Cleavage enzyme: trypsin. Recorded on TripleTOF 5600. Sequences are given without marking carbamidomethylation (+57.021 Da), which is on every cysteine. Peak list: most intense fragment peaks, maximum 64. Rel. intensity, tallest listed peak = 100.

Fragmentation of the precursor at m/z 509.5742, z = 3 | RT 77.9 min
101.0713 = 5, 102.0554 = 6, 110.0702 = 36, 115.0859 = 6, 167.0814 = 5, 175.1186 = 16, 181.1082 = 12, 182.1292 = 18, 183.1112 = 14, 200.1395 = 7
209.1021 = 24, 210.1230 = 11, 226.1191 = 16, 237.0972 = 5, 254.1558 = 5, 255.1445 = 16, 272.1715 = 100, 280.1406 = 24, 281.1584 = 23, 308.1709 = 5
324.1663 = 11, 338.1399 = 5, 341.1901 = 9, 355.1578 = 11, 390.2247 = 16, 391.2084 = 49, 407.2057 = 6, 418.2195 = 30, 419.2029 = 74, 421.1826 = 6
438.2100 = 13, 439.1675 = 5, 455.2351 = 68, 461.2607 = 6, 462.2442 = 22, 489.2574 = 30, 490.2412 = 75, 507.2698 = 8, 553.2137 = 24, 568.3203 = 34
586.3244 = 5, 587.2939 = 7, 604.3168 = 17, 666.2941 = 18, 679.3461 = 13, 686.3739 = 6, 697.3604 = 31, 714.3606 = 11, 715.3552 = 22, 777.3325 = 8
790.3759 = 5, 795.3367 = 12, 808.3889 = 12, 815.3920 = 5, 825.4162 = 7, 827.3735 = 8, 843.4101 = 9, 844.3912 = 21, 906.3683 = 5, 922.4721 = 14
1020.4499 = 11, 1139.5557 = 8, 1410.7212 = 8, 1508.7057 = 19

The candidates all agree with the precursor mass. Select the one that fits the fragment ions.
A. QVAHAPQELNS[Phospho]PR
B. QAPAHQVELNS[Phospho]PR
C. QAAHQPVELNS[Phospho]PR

QVAHAPQELNS[Phospho]PR, choice A.

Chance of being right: 99%
Fragment matches:
101.0713,a(1)
102.0554,imm. E
110.0702,imm. H
175.1186,y(1)
181.1082,int(AH-CO)
200.1395,a(2)
209.1021,int(AH)
210.1230,b(2)-H2O
226.1191,int(PQ)
255.1445,y(2)-NH3
272.1715,y(2)
280.1406,int(AHA)
281.1584,b(3)-H2O
308.1709,int(VAH)
341.1901,y(3)-H3PO4
355.1578,int(PQE)
418.2195,b(4)-H2O
419.2029,b(4)-NH3
439.1675,y(3)
455.2351,y(4)-H3PO4
489.2574,b(5)-H2O
490.2412,b(5)-NH3
507.2698,b(5)
553.2137,y(4)
568.3203,y(5)-H3PO4
587.2939,b(6)-NH3
604.3168,b(6)
666.2941,y(5)
697.3604,y(6)-H3PO4
714.3606,b(7)-H2O
715.3552,b(7)-NH3
777.3325,y(6)-H2O
795.3367,y(6)
825.4162,y(7)-H3PO4
843.4101,b(8)-H2O
844.3912,b(8)-NH3
906.3683,y(7)-NH3
922.4721,y(8)-H3PO4
1020.4499,y(8)